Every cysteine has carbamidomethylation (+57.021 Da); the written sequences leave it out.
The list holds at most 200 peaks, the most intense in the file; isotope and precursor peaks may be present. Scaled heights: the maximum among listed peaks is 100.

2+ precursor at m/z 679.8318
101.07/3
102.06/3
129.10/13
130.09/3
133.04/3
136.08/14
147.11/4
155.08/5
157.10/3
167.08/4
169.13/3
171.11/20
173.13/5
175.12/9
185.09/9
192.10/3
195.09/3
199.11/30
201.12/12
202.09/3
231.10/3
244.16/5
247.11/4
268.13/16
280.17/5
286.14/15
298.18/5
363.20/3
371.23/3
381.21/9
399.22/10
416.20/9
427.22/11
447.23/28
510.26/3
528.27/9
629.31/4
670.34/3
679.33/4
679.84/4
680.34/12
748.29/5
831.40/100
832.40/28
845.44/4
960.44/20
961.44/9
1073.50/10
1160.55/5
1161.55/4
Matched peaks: imm(E) (102.06), PS-CO internal (157.10), PS-H2O internal (167.08), a2 (171.11), SI-CO internal (173.13), y1 (175.12), PS internal (185.09), b2 (199.11), SI internal (201.12), b3-H2O (268.13), PSI-H2O internal (280.17), b3 (286.14), PSI internal (298.18), a4 (371.23), b4-H2O (381.21), b4 (399.22), y8++ (416.20), PSIE internal (427.22), y4 (447.23), b5-H2O (510.26), b5 (528.27), y12++ (629.31), y8 (831.40), y8 M+1 (832.40), y9 (960.44), y9 M+1 (961.44), y11 (1160.55), y11 M+1 (1161.55)
Peptide: TPSIEPTADGNTR (0.99)
Chemical formula: C55H91N17O23
Calculated mass: 1357.6474 Da
Error: +1.2 ppm
Bonds covered: 7 of 12
Order taken from the database: P6-D9, G10-T12

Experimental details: The protein sample was treated with trypsin for digestion. These spectra were measured on Q Exactive.